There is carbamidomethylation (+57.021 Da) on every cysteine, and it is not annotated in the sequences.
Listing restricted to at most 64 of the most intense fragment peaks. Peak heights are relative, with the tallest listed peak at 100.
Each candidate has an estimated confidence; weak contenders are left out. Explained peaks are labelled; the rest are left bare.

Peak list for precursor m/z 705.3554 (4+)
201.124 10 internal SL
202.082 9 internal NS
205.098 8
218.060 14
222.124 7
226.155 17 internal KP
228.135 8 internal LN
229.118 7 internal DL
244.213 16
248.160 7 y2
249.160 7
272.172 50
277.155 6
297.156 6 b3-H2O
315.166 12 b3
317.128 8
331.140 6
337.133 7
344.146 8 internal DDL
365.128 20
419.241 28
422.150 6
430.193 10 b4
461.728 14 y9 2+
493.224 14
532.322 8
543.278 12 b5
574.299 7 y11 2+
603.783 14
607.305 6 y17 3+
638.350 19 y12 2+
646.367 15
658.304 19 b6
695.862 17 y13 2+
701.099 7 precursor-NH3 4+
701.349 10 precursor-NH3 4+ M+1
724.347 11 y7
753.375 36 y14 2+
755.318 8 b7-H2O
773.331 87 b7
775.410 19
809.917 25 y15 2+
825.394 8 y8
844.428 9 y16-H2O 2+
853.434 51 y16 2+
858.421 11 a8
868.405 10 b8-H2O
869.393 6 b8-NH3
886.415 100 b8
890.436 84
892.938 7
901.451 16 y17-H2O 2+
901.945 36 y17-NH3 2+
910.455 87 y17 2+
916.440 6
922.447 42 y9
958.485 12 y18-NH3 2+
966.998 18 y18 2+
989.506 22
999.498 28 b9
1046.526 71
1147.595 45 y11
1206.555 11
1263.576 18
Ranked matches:
  KADDLDDLLNSLDDKPKPTSSQSSTK, 0.99
Modified residues: none; Formula: C117H196N32O48; Explained intensity: 64%; Measured neutral mass: 2817.392 Da; Order taken from the database: K1-D3, P16-K17, S20-S24, T25-K26
Further peaks fit a co-eluting peptide: FGCGVDENLFPR/2 at m/z 705.83, with 205.098: b2; 272.172: y2; 365.128: b3; 419.241: y3; 422.150: b4; 532.322: y4; 646.367: y5; 775.410: y6; 890.436: y7; 989.506: y8; 1046.526: y9; 1206.555: y10; 1263.576: y11

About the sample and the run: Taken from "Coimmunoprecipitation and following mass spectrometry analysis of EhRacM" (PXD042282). This sample is of Entamoeba histolytica HM-1:IMSS origin. The sample: strain: HM-1:IMSS; material: trophozoites; genotype: HA-EhRacM overexpression; treatment: DSP crosslinking; medium: BIS medium; extract: anti-HA co-immunoprecipitation eluate. The proteins had been digested by trypsin. Note that the instrument was Orbitrap Fusion Lumos.